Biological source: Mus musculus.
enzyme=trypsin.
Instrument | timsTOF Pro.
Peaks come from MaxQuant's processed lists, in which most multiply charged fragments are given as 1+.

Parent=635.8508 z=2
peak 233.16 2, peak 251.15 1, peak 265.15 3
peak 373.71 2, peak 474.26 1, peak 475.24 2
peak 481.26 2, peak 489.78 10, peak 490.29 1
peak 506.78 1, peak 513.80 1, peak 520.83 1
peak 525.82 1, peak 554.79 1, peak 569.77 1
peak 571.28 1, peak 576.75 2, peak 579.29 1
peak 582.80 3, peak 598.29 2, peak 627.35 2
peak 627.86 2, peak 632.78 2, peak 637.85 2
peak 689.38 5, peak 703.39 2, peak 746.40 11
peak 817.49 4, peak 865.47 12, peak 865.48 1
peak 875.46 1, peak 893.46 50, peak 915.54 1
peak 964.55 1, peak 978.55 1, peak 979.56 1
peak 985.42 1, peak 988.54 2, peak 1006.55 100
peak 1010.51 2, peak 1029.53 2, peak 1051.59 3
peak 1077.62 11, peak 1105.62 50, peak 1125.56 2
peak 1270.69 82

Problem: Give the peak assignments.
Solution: y2 +VF (265.15) | b2 +HL (251.15) | b4 +HS (475.24) | b5 +K(hib) (689.38) | b6 +G (746.40) | b7 +F (893.46) | b8 +L (1006.55) | b9 +V (1105.62) | y7-H2O (865.48) | b7-H2O (875.46) | b8-H2O (988.54) | a7 (865.47) | a8 (978.55) | a9 (1077.62) | prec (1270.69)

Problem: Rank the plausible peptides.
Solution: HLHSK(hib)GFLVF - probable, 90%

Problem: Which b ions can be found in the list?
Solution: b2, b4, b5, b6, b7, b8 and b9.